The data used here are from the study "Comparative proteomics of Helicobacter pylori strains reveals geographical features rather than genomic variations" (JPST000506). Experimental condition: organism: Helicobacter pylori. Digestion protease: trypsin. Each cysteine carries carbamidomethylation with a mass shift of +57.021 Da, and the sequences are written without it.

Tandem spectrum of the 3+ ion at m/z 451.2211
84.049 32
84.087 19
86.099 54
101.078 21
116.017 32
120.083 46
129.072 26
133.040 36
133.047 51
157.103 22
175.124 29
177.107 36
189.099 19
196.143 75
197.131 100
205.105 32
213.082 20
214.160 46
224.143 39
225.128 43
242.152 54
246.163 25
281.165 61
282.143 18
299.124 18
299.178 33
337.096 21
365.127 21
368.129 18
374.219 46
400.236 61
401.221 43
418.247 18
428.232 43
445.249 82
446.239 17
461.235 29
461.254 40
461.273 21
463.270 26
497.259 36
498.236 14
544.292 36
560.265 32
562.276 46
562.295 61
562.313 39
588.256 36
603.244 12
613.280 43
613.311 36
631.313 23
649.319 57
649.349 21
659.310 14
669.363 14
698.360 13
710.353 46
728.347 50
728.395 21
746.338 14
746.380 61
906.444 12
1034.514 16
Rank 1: QIGFCPSTSQAR
How sure: 99%
Other candidates: none
Mods: only the fixed ones | Molecular formula: C56H90N18O19S | Calculated monoisotopic mass: 1350.6350 Da | Mass error: +4.8 ppm | Intensity explained: 33% | Backbone bonds with an ion: 7 of 11 | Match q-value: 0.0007 | Source protein: Tyrosine--tRNA ligase (tyrS, P56417) | Protein positions: 349-360 | Organism: Helicobacter pylori | Precursor neutral mass: 1350.641 Da
Assigned peaks: 374.219 -> y3; 461.254 -> y4; 562.295 -> y5; 649.319 -> y6; 746.380 -> y7; 242.152 -> b2; 446.239 -> b4; 544.292 -> y5-H2O; 631.313 -> y6-H2O; 224.143 -> b2-H2O; 281.165 -> b3-H2O; 282.143 -> b3-NH3; 428.232 -> b4-H2O; 588.256 -> b5-H2O; 418.247 -> a4; 365.127 -> GFC internal; 86.099 -> imm(L/I); 120.083 -> imm(F)